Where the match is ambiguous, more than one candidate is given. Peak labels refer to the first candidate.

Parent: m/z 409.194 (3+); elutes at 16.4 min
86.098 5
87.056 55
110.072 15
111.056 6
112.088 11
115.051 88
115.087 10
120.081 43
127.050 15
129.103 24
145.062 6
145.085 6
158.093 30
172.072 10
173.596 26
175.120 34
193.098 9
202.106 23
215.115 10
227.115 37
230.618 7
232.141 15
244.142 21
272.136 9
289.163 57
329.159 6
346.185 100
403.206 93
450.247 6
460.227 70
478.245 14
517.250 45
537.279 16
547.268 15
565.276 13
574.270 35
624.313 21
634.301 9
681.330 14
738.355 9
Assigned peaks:
ion	m/z
imm. N	87.06
imm. R-NH3	112.09
internal-GG	115.05
y2++	145.09
y1-NH3	158.09
internal-GN	172.07
y3++	173.60
y1	175.12
y4++	202.11
y5++	230.62
y2-NH3	272.14
y2	289.16
y3-NH3	329.16
y3	346.19
y4	403.21
y5	460.23
y10-NH3++	547.27
Interpretation: DVYMTRGGGNR 55%; or anything else 45%
Precursor neutral mass: 1224.560 Da

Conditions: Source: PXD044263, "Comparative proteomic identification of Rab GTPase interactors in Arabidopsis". Sampled organism(s): Arabidopsis thaliana. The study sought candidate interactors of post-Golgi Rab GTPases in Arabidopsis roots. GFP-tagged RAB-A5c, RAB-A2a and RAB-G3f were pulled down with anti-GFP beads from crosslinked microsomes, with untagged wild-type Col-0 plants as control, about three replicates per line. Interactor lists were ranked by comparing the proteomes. Digestion: trypsin. Spectra from Q Exactive.